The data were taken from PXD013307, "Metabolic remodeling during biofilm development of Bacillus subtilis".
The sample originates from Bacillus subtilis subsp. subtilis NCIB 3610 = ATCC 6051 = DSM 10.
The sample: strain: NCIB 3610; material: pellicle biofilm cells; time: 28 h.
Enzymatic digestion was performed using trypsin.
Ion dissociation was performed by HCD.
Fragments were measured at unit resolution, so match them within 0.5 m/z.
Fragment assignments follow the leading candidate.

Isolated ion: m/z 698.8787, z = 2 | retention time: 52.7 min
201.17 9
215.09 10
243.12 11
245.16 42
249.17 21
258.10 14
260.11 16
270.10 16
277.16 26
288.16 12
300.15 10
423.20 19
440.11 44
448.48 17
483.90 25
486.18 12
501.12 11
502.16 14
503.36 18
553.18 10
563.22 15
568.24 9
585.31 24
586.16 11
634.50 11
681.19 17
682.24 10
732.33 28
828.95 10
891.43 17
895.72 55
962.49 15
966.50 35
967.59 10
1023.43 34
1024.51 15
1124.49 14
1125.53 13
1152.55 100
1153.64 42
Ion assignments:
y2 +LL: 245.16
y5 +AGE: 502.16
b2 +RI: 270.10
b5 +VTD: 585.31
b6 +F: 732.33
b8 +YA: 966.50
b8 2+: 483.90
b9 +G: 1023.43
b10 +E: 1152.55
b5-NH3: 568.24
b5 isotope: 586.16
b8 isotope: 967.59
b9 isotope: 1024.51
b10 isotope: 1153.64
Ranked matches:
- RIVTDFYAGELL - 0.99
Calculated monoisotopic mass: 1395.7398 Da
Error: +2.2 ppm
Matched intensity: 48%
Bond coverage: 7 of 11
Protein match: Iron(3+)-hydroxamate-binding protein YxeB (yxeB, P54941)
Residues whose order the peaks leave open: R1-I2, V3-D5